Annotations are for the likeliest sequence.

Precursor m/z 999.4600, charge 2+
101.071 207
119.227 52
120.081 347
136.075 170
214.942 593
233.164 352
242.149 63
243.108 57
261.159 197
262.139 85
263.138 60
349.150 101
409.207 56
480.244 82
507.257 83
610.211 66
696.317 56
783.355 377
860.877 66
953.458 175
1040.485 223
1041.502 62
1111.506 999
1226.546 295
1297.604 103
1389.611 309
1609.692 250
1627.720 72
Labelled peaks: imm(Q) = 101.071; imm(F) = 120.081; imm(Y) = 136.075; a2 = 233.164; int. LQ = 242.149; b2 = 261.159; y2 = 262.139; int. QGY = 349.150; y3 = 409.207; y4 = 480.244; y6 = 696.317; y7 = 783.355; y16-NH3 2+ = 860.877; y9 = 953.458; y10 = 1040.485; y12 = 1226.546; b13 = 1389.611; y15 = 1609.692
Best match: FLQGYYDASGISSEAFDK
Conf.: 0.99
Modifications: none | Molecular formula: C91H128N20O31 | Calculated mass: 1996.9054 Da | Bond coverage: 11 of 17 | Order not shown by the fragments: F1-L2, G4-Y6, D7-A8, G10-I11, D17-K18

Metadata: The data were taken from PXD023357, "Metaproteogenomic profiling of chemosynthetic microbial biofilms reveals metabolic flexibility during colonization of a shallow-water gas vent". Recorded for this sample: organism: microbial mat metagenome (Epsilon- and Gammaproteobacteria); material: filamentous microbial biofilm; setting: shallow-water marine gas vent, about 3 m depth; extract: total protein, Laemmli buffer and urea, in-gel trypsin digest; method: label-free nanoLC-MS/MS, C18, Q Exactive HF, data-dependent acquisition. The digestion used trypsin.